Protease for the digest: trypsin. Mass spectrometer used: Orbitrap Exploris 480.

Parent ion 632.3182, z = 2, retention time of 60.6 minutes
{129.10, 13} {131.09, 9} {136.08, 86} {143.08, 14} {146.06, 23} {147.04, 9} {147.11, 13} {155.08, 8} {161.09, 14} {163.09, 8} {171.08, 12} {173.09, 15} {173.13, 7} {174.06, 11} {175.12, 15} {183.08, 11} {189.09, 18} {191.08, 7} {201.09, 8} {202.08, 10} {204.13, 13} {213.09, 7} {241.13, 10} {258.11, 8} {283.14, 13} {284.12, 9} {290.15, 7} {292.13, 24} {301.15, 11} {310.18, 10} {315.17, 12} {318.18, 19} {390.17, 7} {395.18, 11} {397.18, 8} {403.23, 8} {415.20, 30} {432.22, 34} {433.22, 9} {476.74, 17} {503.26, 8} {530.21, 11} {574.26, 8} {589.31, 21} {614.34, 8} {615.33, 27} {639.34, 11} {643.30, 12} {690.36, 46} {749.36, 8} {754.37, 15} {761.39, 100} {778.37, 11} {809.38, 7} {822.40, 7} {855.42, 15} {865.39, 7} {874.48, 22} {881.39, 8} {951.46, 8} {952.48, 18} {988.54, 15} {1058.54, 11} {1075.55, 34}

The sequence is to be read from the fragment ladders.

The uncharged mass of the precursor at m/z 632.3182 (2+) is 1262.622 Da.

y series | from C-terminus | start H2O + H+ (19.018):
y1 175.12: +156.10 = R
y2 290.15: +115.03 = D
y3 403.23: +113.08 = L/I
y4 589.31: +186.08 = W
y5 690.36: +101.05 = T
y6 761.39: +71.03 = A
y7 874.48: +113.09 = L/I
y9 1075.55: +201.07 = a gap (could be N + S, in either order)
MH+ minus the last y ion: 188.08 = a gap (could be G + M, or S + T, in either order)

b ladder, read from the N-terminal end, beginning with a proton (1.007):
b2 189.09: +188.08 = a gap (could be S + T, in either order)
b4 390.17: +201.08 = a gap (could be N + S, in either order)

Putting the steps together: <gap 188.08><gap 201.08>LATWLDR. This is not a full sequence. Any L could be I.

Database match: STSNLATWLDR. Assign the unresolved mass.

188.08: ST, 188.080 by calculation
201.08: SN, 201.075 by calculation
The peptide's calculated mass is 1262.626 Da.

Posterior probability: 99%
Fragment ions: 175.12 y1 +R | 290.15 y2 +D | 403.23 y3 +L | 589.31 y4 +W | 690.36 y5 +T | 761.39 y6 +A | 874.48 y7 +L | 1075.55 y9 +SN | 189.09 b2 +ST | 390.17 b4 +SN | 1058.54 y9-NH3 | 171.08 b2-H2O | 258.11 b3-H2O | 161.09 a2 | 315.17 int. SNL